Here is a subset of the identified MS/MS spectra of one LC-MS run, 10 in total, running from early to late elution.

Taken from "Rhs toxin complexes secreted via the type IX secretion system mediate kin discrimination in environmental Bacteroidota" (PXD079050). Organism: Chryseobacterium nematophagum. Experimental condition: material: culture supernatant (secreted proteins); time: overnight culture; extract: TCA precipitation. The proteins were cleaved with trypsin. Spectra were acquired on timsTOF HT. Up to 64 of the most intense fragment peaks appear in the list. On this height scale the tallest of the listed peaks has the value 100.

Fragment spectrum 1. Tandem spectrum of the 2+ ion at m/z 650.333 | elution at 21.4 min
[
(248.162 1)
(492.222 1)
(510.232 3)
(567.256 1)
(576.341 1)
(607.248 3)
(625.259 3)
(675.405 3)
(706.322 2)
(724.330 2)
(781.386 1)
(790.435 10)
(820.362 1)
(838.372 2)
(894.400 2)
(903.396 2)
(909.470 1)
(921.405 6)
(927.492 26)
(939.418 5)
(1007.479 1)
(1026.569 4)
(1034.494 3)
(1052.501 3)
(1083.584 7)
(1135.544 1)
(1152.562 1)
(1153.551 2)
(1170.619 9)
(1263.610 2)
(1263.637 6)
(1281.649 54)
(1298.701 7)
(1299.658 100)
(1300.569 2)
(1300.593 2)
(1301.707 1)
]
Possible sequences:
1. ESGVHDVNTLTK: 99%
Chemical formula: C54H90N16O21 | Calculated mass: 1298.6466 Da | Backbone bonds with an ion: 11 of 11
Matched peaks: y2 = 248.162, b5-H2O = 492.222, b5 = 510.232, y5 = 576.341, b6-H2O = 607.248, b6 = 625.259, y6 = 675.405, b7-H2O = 706.322, b7 = 724.330, y7 = 790.435, b8-H2O = 820.362, b8 = 838.372, y8-H2O = 909.470, b9-H2O = 921.405, y8 = 927.492, b9 = 939.418, y9 = 1026.569, b10-H2O = 1034.494, b10 = 1052.501, y10 = 1083.584, b11-H2O = 1135.544, b11 = 1153.551, y11 = 1170.619, p = 1299.658

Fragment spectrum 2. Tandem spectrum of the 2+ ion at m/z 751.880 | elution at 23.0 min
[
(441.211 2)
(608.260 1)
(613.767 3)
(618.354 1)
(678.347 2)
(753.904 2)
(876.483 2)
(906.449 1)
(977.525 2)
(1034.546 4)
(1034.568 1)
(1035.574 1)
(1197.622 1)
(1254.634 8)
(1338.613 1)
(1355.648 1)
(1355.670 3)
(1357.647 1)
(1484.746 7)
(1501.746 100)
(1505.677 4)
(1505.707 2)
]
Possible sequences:
1. FTGYGTSDKNTALK: 90%
Chemical formula: C66H103N17O23 | Calculated mass: 1501.7413 Da | Backbone bonds with an ion: 6 of 13
Matched peaks: b12-NH3^2 = 613.767, y13^2 = 678.347, y8 = 876.483, y9 = 977.525, y10 = 1034.546, y11 = 1197.622, y12 = 1254.634, b13-H2O = 1338.613, y13 = 1355.670

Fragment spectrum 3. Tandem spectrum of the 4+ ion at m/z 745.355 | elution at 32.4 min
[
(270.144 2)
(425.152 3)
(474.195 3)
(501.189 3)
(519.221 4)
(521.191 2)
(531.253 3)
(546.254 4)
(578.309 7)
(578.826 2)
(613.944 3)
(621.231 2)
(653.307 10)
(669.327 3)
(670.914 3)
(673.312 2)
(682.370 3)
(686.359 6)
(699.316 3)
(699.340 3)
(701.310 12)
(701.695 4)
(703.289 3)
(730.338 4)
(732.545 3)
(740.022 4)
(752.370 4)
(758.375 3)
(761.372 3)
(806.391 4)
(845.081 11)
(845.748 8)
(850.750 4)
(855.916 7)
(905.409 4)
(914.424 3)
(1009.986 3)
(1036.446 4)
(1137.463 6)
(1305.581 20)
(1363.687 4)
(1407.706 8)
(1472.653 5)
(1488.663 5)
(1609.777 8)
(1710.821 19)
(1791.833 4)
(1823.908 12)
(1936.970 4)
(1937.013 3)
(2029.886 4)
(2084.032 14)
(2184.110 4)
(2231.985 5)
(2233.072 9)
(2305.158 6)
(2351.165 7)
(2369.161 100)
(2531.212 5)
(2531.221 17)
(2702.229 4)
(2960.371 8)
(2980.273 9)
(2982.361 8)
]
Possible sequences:
1. ANTC[Carbamidomethyl]YPSTM[Oxidation]IITSDHDDRVVPAHSFK: 90%
Chemical formula: C127H196N36O43S2 | Calculated mass: 2977.3698 Da | Backbone bonds with an ion: 9 of 25
Matched peaks: TC[Carbamidomethyl]Y internal = 425.152, y10^2 = 578.309, y6-NH3 = 669.327, y6 = 686.359, y15^2 = 855.916, b10-H2O = 1137.463, y12 = 1407.706, y14 = 1609.777, y15 = 1710.821, y16 = 1823.908, y17 = 1936.970, y18 = 2084.032, y21-CH4SO = 2305.158, y21-H2O = 2351.165, y21 = 2369.161

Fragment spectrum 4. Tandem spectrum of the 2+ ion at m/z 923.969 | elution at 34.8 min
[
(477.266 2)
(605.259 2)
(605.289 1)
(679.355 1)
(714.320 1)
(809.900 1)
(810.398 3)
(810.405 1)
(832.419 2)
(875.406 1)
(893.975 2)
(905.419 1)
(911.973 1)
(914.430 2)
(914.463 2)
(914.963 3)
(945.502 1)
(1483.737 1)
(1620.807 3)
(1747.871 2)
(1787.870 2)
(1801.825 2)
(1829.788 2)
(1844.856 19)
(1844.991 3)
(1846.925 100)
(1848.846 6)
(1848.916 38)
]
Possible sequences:
1. VQFDDKVIFYDKSDK: 90%
Chemical formula: C85H127N19O27 | Calculated mass: 1845.9149 Da | Backbone bonds with an ion: 7 of 14 | Protein's organism: Chryseobacterium nematophagum
Matched peaks: y4 = 477.266, b5 = 605.259, y11^2 = 679.355, y13^2 = 810.398, b7 = 832.419, p-H2O^2 = 914.963, b8 = 945.502, y14 = 1747.871, p = 1846.925

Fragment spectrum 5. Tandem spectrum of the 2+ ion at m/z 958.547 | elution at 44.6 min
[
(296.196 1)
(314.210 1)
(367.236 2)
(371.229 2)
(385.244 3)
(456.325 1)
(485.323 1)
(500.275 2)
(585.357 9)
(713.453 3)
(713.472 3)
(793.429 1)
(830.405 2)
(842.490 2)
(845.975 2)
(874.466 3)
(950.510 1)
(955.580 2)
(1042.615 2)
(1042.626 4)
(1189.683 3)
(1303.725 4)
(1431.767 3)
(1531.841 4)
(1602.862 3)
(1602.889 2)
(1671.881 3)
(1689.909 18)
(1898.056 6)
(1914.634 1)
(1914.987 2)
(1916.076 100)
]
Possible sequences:
1. IISAVENFSLEKPELVK: 99%
Chemical formula: C88H146N20O27 | Calculated mass: 1915.0666 Da | Backbone bonds with an ion: 10 of 16 | Protein's organism: Chryseobacterium nematophagum
Matched peaks: b3-H2O = 296.196, b3 = 314.210, b4-H2O = 367.236, LEK internal = 371.229, b4 = 385.244, y5 = 585.357, y6 = 713.453, y14-NH3^2 = 793.429, y7 = 842.490, b8 = 874.466, y8 = 955.580, y9 = 1042.615, y10 = 1189.683, y11 = 1303.725, y13 = 1531.841, y14 = 1602.862, y15-H2O = 1671.881, y15 = 1689.909, p = 1916.076

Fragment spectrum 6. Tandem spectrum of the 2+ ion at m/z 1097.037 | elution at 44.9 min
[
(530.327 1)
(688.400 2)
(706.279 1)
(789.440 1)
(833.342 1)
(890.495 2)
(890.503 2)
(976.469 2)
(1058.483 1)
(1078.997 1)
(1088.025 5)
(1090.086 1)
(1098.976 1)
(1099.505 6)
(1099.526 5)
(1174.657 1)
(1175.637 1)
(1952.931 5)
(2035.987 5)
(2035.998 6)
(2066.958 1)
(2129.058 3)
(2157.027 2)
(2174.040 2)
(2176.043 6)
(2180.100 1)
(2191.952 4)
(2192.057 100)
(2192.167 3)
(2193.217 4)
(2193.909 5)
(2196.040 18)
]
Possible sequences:
1. LQM[Oxidation]GGSDQWGNITTGTELIR: 90%
Chemical formula: C92H149N27O33S | Calculated mass: 2192.0532 Da | Backbone bonds with an ion: 7 of 19 | Protein's organism: Chryseobacterium nematophagum
Matched peaks: y4 = 530.327, y6 = 688.400, y7 = 789.440, b8 = 833.342, y8 = 890.495, y18^2 = 976.469, p-H2O^2 = 1088.025, y11 = 1174.657

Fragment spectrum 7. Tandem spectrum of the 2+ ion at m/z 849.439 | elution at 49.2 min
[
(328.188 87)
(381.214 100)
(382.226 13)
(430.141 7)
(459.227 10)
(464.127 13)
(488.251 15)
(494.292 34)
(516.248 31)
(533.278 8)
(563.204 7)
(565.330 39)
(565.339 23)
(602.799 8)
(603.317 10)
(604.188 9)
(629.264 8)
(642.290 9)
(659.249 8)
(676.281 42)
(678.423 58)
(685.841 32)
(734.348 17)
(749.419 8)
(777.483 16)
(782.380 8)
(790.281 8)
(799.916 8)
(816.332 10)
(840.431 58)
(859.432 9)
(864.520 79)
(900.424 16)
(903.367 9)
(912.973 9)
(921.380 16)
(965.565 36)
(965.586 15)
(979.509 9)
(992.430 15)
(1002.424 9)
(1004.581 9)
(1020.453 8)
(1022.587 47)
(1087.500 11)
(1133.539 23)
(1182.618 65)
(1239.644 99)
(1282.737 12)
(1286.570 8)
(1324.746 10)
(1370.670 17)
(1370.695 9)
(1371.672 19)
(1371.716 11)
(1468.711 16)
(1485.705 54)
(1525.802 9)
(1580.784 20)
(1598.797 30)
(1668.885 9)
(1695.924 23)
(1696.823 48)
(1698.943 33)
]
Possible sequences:
1. VLDMGC[Carbamidomethyl]GTSVLAIYAK: 99%
Chemical formula: C74H124N18O23S2 | Calculated mass: 1696.8528 Da | Backbone bonds with an ion: 13 of 15 | Protein's organism: Chryseobacterium nematophagum
Matched peaks: b3 = 328.188, y3 = 381.214, b4 = 459.227, DMGC[Carbamidomethyl] internal = 464.127, a5 = 488.251, y4 = 494.292, b5 = 516.248, y5 = 565.339, b6 = 676.281, y6 = 678.423, y13^2 = 685.841, y14-H2O^2 = 734.348, y7 = 777.483, b8-H2O = 816.332, p-H2O^2 = 840.431, y8 = 864.520, b9-H2O = 903.367, b9 = 921.380, y9 = 965.565, b10-H2O = 1002.424, y10-H2O = 1004.581, b10 = 1020.453, y10 = 1022.587, b11 = 1133.539, y11 = 1182.618, y12 = 1239.644, y13 = 1370.670, y13+i = 1371.672, y14 = 1485.705, y15-H2O = 1580.784, y15 = 1598.797

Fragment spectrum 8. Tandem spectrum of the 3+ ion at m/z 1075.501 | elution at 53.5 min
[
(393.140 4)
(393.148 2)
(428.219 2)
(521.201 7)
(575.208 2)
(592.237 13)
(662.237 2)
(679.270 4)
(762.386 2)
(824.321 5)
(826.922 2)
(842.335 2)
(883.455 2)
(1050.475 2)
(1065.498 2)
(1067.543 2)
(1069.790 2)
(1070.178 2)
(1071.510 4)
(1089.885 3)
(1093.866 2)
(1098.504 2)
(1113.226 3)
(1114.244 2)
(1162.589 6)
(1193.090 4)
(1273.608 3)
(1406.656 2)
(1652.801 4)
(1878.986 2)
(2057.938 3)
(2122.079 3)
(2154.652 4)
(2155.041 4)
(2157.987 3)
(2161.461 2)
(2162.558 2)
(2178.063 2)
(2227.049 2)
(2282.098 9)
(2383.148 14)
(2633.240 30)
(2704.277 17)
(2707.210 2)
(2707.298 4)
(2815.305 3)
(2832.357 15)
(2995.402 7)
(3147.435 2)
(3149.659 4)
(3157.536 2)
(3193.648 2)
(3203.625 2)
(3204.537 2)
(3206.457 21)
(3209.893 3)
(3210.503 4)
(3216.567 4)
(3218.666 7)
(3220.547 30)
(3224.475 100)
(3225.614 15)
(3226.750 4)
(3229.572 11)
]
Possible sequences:
1. DNYQASYTC[Carbamidomethyl]DQIIENYKDFPEIVAEAK: 90%
Chemical formula: C142H210N34O50S | Calculated mass: 3223.4656 Da | Backbone bonds with an ion: 12 of 26 | Protein's organism: Chryseobacterium nematophagum
Matched peaks: b3 = 393.140, b4 = 521.201, b5-NH3 = 575.208, b5 = 592.237, b6-NH3 = 662.237, b6 = 679.270, y13^2 = 762.386, b7-H2O = 824.321, y14^2 = 826.922, b7 = 842.335, y15^2 = 883.455, y21^2 = 1273.608, y14 = 1652.801, y16 = 1878.986, y18 = 2122.079, y19 = 2282.098, y20 = 2383.148, y22 = 2633.240, y23 = 2704.277, y24-NH3 = 2815.305, y24 = 2832.357, y25 = 2995.402, p = 3224.475

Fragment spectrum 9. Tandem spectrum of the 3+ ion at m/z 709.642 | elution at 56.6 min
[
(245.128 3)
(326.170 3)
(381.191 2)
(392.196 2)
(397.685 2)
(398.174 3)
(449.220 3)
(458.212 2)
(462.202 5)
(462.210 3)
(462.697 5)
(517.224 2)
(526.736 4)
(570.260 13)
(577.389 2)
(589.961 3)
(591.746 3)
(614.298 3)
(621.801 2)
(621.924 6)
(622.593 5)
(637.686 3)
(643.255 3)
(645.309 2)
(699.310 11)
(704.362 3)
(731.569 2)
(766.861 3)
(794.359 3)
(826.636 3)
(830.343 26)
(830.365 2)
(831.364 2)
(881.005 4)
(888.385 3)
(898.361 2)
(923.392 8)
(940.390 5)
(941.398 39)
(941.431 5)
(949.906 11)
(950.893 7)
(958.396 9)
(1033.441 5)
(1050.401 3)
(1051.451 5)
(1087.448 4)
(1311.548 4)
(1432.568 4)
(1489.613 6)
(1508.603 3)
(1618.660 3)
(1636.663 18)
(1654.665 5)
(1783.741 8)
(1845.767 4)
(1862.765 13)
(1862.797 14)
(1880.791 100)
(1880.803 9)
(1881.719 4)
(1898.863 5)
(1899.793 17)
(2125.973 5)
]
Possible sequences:
1. DIPFFGFTDEQMEEYMK: 99%
Chemical formula: C97H135N19O31S2 | Calculated mass: 2125.9013 Da | Backbone bonds with an ion: 8 of 16 | Protein's organism: Chryseobacterium nematophagum
Matched peaks: PF internal = 245.128, b3 = 326.170, PFF internal = 392.196, PFFG internal = 449.220, y4 = 570.260, y10-H2O^2 = 643.255, y5 = 699.310, y6 = 830.343, y7-H2O = 940.390, y15-NH3^2 = 941.398, y15^2 = 949.906, y7 = 958.396, y8 = 1087.448, y11-H2O = 1432.568, y12-H2O = 1489.613, y13-H2O = 1636.663, y13 = 1654.665, y14-H2O = 1783.741, y15-H2O = 1880.791

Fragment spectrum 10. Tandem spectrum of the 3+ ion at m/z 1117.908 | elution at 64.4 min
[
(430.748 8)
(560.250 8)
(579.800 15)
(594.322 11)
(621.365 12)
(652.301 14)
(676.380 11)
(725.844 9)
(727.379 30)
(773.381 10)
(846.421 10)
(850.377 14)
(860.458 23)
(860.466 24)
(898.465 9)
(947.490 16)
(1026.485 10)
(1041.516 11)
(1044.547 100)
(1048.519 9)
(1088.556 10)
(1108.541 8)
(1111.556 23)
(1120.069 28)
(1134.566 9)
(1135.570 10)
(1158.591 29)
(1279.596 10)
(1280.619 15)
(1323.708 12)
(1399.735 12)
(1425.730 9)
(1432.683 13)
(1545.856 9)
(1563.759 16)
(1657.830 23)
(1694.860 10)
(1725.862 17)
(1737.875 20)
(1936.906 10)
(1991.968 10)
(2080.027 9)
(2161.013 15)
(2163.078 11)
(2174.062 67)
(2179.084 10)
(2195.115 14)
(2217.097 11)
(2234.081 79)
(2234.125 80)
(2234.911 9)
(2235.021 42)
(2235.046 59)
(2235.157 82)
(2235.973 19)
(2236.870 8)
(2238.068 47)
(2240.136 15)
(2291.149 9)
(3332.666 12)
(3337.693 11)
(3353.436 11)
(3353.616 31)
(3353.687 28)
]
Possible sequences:
1. LVNGNIEETYFTSLLGGGSGALNPSPSPISGFR: 90%
Chemical formula: C149H231N39O49 | Calculated mass: 3350.6783 Da | Backbone bonds with an ion: 8 of 32 | Protein's organism: Chryseobacterium nematophagum
Matched peaks: y11^2 = 579.800, b6-NH3 = 594.322, y6 = 676.380, y8 = 860.466, y9 = 947.490, y10 = 1044.547, y11 = 1158.591, b11 = 1280.619, y14 = 1399.735, b14-H2O = 1563.759, y18 = 1657.830, b15 = 1694.860, b20-H2O = 1991.968